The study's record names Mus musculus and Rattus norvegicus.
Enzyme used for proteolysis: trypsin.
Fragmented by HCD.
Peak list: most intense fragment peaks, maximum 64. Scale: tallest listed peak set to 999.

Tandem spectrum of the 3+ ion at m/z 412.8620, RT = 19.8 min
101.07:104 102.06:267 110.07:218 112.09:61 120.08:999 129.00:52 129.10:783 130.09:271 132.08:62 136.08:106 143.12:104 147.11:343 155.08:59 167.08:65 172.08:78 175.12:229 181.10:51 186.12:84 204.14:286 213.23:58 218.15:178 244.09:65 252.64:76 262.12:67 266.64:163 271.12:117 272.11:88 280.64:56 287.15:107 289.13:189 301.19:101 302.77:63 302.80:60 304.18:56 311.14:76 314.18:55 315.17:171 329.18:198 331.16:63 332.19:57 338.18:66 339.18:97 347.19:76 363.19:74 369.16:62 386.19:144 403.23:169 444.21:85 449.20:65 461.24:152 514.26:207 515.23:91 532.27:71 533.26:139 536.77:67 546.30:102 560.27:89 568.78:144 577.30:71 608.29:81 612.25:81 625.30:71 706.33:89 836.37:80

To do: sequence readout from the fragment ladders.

The neutral mass of the precursor (m/z 412.8620, 3+) is 1235.564 Da.

y ladder, read from the C-terminal end, beginning with water plus a proton (19.018):
y1 147.11: +128.09 = K
y2 218.15: +71.04 = A
y3 347.19: +129.04 = E
y4 461.24: +114.05 = N
Taking the last y ion from MH+ leaves 775.33 = a stretch that the mass alone does not identify

For the b series, read from the N-terminus and start from a proton (1.007):
b2 289.13: +288.12 = a gap (could be C(+57.02) + K, in either order)
b3 386.19: +97.06 = P
b4 515.23: +129.04 = E

Across the two ladders, b 515.23 to the complement of y 461.24: 261.11 = a gap (could be F + N, in either order)

These steps get as far as [288.12 Da]PE[261.11 Da]NEAK, leaving the gaps open.

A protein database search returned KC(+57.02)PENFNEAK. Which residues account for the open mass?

288.12: KC(+57.02), 288.126 by calculation
261.11: NF, 261.111 by calculation
Whole peptide: calculated 1235.560 Da, measured 1235.564.

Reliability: 99%
Assignments:
102.06	imm(E)
120.08	imm(F)
129.10	y1-H2O
130.09	y1-NH3
147.11	y1
218.15	y2
271.12	b2-H2O
272.11	b2-NH3
289.13	b2
329.18	y3-H2O
347.19	y3
369.16	b3-NH3
386.19	b3
444.21	y4-NH3
461.24	y4
515.23	b4
612.25	b5-NH3